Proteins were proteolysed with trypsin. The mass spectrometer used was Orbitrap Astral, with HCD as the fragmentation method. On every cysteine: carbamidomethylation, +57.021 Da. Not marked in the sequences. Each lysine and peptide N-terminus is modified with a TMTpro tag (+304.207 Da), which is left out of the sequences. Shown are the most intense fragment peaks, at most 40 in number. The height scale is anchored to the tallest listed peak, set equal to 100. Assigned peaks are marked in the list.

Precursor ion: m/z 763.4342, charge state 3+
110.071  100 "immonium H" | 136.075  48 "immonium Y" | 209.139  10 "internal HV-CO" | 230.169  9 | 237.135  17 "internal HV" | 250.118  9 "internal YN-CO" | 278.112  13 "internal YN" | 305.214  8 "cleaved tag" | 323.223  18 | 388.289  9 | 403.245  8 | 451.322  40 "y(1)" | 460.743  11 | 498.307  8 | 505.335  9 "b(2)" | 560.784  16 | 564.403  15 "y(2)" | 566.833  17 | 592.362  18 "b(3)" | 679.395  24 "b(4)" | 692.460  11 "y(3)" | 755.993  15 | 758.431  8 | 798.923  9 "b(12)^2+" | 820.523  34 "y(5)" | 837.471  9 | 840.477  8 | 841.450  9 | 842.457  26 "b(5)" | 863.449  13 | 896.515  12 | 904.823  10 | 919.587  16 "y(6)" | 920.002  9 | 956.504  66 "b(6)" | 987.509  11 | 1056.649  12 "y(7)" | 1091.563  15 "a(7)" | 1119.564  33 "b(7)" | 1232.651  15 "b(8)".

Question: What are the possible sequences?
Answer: SLSSYNYIHVGAQLK
Confidence: 99%
Could also be: none close

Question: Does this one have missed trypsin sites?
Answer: None present.

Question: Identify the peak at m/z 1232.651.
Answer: The ion b(8) gives the peak at m/z 1232.651; it corresponds to the first 8 residues (SLSSYNYI), charge 1+.

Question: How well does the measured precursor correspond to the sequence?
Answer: Theoretical m/z 763.4347; mass error -0.6 ppm.